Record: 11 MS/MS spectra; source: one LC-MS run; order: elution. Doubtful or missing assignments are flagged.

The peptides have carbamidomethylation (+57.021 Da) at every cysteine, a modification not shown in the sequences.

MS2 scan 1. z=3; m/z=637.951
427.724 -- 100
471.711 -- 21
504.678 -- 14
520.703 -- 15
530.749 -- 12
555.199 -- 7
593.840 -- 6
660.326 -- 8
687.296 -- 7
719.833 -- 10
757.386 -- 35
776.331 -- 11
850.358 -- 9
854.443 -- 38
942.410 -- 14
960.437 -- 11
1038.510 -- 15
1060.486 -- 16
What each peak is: 660.326 [y6]; 757.386 [y7 +P]; 854.443 [y8 +P]; 427.724 [y8++]; 1038.510 [y10 +PS]; 776.331 [b8-H3PO4]; 960.437 [b10-H3PO4]; 520.703 [b10-H2O++]
Suggested sequence: RPDHSGGS[+79.9663]PSPPTSEPAR
Match probability: 40%
Competing matches: RPDHSGGSPS[+79.9663]PPTSEPAR (10%); RPDHS[+79.9663]GGSPSPPTSEPAR (5%)

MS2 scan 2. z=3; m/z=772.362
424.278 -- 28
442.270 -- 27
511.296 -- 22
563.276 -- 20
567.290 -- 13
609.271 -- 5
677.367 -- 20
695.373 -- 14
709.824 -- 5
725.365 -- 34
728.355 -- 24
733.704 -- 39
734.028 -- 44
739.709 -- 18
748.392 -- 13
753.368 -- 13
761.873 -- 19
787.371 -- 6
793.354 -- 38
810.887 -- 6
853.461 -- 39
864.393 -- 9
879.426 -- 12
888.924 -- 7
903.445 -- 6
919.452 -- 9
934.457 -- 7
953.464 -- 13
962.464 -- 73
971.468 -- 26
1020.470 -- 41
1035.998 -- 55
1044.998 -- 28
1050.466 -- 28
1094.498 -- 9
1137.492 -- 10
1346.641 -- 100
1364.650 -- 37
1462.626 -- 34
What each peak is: 442.270 [y4]; 609.271 [y5 +S[+79.9663]]; 793.354 [y7 +PS]; 864.393 [y8 +A]; 1050.466 [y10 +GE]; 1137.492 [y11 +S]; 1462.626 [y14 +PNN]; 1020.470 [y20++]; 567.290 [b5]; 725.365 [b7 +SA]; 853.461 [b8 +K]; 761.873 [b15++]; 511.296 [y5-H3PO4]; 695.373 [y7-H3PO4]; 1364.650 [y14-H3PO4]; 971.468 [y20-H3PO4++]; 1044.998 [y21-H3PO4++]; 753.368 [b15-NH3++]; 1035.998 [b21-H3PO4++]; 739.709 [p-H3PO4+++]
Suggested sequence: KFSGFSAKPNNSGEAPSS[+79.9663]PTPK
Match probability: 90%
Competing matches: KFSGFSAKPNNSGEAPSSPT[+79.9663]PK (5%)
Chemical formula: C98H152N27O36P
Backbone bonds with an ion: 10 of 21
Protein match: DNA ligase 3 (LIG3, P49916)

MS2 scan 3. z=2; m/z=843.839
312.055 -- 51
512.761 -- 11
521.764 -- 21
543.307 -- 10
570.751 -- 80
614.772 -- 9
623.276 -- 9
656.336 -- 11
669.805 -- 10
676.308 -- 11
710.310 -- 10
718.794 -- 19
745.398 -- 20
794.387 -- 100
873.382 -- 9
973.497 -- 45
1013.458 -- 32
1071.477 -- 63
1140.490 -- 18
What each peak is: 623.276 [y5]; 710.310 [y6 +S]; 873.382 [y7 +Y]; 1071.477 [y9 +PT]; 718.794 [y12++ +PTS[+79.9663]]; 973.497 [y9-H3PO4]; 1140.490 [y10-H3PO4]; 570.751 [y10-H3PO4++]; 669.805 [y12-H3PO4++]
Suggested sequence: YSPTS[+79.9663]PTYSPTT[+79.9663]PK
Match probability: 40%
Competing matches: YSPTS[+79.9663]PTYS[+79.9663]PTTPK (35%); YSPTS[+79.9663]PTYSPT[+79.9663]TPK (10%)
Protein match: DNA-directed RNA polymerase II subunit RPB1 (POLR2A, P24928)

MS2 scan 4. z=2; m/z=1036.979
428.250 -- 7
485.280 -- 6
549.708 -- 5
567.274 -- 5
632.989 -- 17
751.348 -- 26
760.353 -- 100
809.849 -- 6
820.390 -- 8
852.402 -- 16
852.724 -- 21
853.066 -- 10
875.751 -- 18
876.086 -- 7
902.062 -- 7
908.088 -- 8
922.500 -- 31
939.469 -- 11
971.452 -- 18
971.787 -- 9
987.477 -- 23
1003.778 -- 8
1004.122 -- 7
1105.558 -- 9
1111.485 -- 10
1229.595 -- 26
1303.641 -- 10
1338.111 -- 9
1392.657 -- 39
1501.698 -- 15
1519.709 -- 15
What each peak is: 428.250 [y4]; 485.280 [y5 +G]; 922.500 [y10]; 852.402 [y18-H3PO4++]
Suggested sequence: ALSGTS[+79.9663]PDDVQPGPSVGPPSK
Match probability: 45%
Competing matches: ALSGT[+79.9663]SPDDVQPGPSVGPPSK (10%)

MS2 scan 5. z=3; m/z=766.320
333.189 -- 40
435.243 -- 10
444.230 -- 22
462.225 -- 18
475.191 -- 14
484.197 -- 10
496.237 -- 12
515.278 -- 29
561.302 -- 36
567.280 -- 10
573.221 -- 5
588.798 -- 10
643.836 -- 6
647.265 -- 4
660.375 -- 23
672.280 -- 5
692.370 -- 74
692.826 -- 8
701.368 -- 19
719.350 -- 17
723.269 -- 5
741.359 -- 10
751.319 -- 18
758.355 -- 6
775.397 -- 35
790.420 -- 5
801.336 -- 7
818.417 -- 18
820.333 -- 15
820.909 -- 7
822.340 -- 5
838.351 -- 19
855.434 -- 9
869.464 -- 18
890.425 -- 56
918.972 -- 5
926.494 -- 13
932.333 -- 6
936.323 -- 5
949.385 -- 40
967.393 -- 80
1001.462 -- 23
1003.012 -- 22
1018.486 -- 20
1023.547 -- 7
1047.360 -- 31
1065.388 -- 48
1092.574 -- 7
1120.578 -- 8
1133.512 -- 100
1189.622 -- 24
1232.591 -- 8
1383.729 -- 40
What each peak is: 333.189 [y2 +WK]; 561.302 [y4 +VE]; 660.375 [y5 +V]; 775.397 [y6 +D]; 890.425 [y7 +D]; 1018.486 [y8 +Q]; 1133.512 [y9 +D]; 1232.591 [y10 +V]; 496.237 [b4]; 567.280 [b5 +A]; 936.323 [b8 +S[+79.9663]DS]; 1065.388 [b9 +E]; 444.230 [y3-H2O]; 1001.462 [y8-NH3]; 949.385 [y16-H2O++]; 751.319 [b7-H3PO4]; 838.351 [b8-H3PO4]; 967.393 [b9-H3PO4]; 1047.360 [b9-H2O]; 484.197 [b9-H3PO4++]
Suggested sequence: LMHNAS[+79.9663]DSEVDQDDVVEWK
Match probability: 98%
Chemical formula: C93H142N25O39PS
Backbone bonds with an ion: 11 of 18
Protein match: Activity-dependent neuroprotector homeobox protein (ADNP, Q9H2P0)

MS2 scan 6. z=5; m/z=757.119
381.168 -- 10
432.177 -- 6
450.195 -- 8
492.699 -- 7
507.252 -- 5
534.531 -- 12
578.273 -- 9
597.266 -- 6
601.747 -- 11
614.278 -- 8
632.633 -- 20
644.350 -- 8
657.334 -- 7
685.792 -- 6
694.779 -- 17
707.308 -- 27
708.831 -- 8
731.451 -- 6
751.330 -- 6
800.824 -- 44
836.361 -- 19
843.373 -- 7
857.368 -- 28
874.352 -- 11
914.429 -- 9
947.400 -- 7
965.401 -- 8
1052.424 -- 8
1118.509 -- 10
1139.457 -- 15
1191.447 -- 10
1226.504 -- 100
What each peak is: 578.273 [y4]; 707.308 [y5 +E]; 836.361 [y6 +E]; 965.401 [y7 +E]; 1052.424 [y8 +S]; 1139.457 [y9 +S]; 1226.504 [y10 +S]; 947.400 [y24+++]
Suggested sequence: QSVTS[+79.9663]FPDADAFHHQVHDDDLLSSSEEECKDR
Match probability: 35%
Competing matches: QS[+79.9663]VTSFPDADAFHHQVHDDDLLSSSEEECKDR (30%); QSVT[+79.9663]SFPDADAFHHQVHDDDLLSSSEEECKDR (20%)
Protein match: Emerin (EMD, P50402)

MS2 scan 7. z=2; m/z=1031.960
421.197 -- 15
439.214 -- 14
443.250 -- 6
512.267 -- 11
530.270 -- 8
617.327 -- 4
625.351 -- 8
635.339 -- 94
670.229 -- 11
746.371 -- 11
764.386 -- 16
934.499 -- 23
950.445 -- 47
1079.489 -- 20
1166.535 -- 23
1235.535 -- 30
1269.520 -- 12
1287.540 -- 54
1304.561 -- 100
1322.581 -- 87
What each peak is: 439.214 [y3 +EYK]; 635.339 [y5 +PV]; 764.386 [y6 +E]; 950.445 [y8 +GE]; 1079.489 [y9 +E]; 443.250 [b4]; 617.327 [y5-H2O]; 746.371 [y6-H2O]; 1235.535 [y11-H3PO4]; 1322.581 [y12-H3PO4]; 512.267 [b5-H2O]; 625.351 [b6-H2O]
Suggested sequence: LLESSLSS[+79.9663]SEGEEPVEYK
Match probability: 65%
Competing matches: LLESSLS[+79.9663]SSEGEEPVEYK (25%); LLESSLSSS[+79.9663]EGEEPVEYK (5%)
Protein match: Integrin alpha-5 (ITGA5, P08648)

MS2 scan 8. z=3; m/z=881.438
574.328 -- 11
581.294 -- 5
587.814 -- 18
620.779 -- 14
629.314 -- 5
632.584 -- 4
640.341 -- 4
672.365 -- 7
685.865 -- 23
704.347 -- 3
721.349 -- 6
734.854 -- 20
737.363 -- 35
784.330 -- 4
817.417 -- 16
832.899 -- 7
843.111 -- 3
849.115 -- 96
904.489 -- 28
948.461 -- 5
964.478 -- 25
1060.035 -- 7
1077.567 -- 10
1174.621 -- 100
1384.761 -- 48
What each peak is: 574.328 [y5]; 817.417 [y8 +GAD]; 964.478 [y9 +F]; 1077.567 [y10 +L]; 1174.621 [y11 +P]; 587.814 [y11++]; 1384.761 [y13 +PI]; 904.489 [y18++]; 734.854 [b13++]; 737.363 [b6-H3PO4]; 620.779 [b11-H2O++]; 629.314 [b12-H3PO4++]; 685.865 [b13-H3PO4++]
Suggested sequence: RREPES[+79.9663]PPASAPIPLFGADTIGQR
Match probability: 85%
Chemical formula: C112H181N34O38P
Backbone bonds with an ion: 7 of 23
Protein match: Tetratricopeptide repeat protein 28 (TTC28, Q96AY4)

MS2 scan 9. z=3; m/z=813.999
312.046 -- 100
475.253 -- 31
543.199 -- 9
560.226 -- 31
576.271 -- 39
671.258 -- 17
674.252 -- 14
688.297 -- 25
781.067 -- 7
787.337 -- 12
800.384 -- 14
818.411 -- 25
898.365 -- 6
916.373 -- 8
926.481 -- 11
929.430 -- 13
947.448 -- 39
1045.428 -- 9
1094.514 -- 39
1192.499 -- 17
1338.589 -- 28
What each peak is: 674.252 [y5]; 787.337 [y6 +L]; 916.373 [y7 +E]; 1045.428 [y8 +E]; 1192.499 [y9 +F]; 560.226 [b4]; 688.297 [b5 +Q]; 576.271 [y5-H3PO4]; 818.411 [y7-H3PO4]; 898.365 [y7-H2O]; 947.448 [y8-H3PO4]; 1094.514 [y9-H3PO4]; 1338.589 [y11-H3PO4]; 543.199 [b4-NH3]; 671.258 [b5-NH3]
Suggested sequence: WCNVQSTQDEFEELTMS[+79.9663]QK
Match probability: 70%
Competing matches: WCNVQSTQDEFEELT[+79.9663]MSQK (15%)
Protein match: Deoxycytidine kinase (DCK, P27707)

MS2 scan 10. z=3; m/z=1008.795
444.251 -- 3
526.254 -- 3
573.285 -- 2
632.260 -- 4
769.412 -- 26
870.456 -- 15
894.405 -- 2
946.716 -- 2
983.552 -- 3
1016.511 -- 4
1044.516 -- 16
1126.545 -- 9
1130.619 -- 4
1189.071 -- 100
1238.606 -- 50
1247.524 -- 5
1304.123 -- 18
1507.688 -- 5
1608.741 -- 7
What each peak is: 444.251 [y4]; 573.285 [y5 +E]; 769.412 [y7 +PV]; 870.456 [y8 +T]; 983.552 [y9 +L]; 1130.619 [y10 +F]; 1044.516 [y18++]; 1247.524 [b11]; 1189.071 [y21-H3PO4++]; 1238.606 [y22-H3PO4++]; 1304.123 [y23-H3PO4++]; 526.254 [int PVEEA]
Suggested sequence: ATFMVGS[+79.9663]YGPRPEEYEFLTPVEEAPK
Match probability: 90%
Chemical formula: C135H199N30O45PS
Backbone bonds with an ion: 8 of 25
Protein match: Rho GDP-dissociation inhibitor 2 (ARHGDIB, P52566)

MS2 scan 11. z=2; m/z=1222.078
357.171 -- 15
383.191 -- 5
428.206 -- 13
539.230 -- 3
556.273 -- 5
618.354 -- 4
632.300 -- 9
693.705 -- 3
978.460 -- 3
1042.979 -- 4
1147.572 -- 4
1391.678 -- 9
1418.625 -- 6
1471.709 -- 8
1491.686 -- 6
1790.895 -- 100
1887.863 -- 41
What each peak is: 1418.625 [y12]; 1887.863 [y17]; 357.171 [b3 +LNE]; 428.206 [b4 +A]; 556.273 [b5 +Q]; 1391.678 [y13-H3PO4]
Suggested sequence: LNEAQPSTIATSMRDSLIDSLT[+79.9663]
Match probability: 35%
Competing matches: LNEAQPSTIATSMRDS[+79.9663]LIDSLT (5%); LNEAQPSTIATS[+79.9663]MRDSLIDSLT (5%); LNEAQPSTIATSMRDSLIDS[+79.9663]LT (5%)

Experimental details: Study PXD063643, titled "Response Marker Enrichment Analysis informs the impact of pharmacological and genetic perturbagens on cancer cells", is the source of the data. The material is from Homo sapiens. Digestion was done with trypsin. Source instrument: Q Exactive.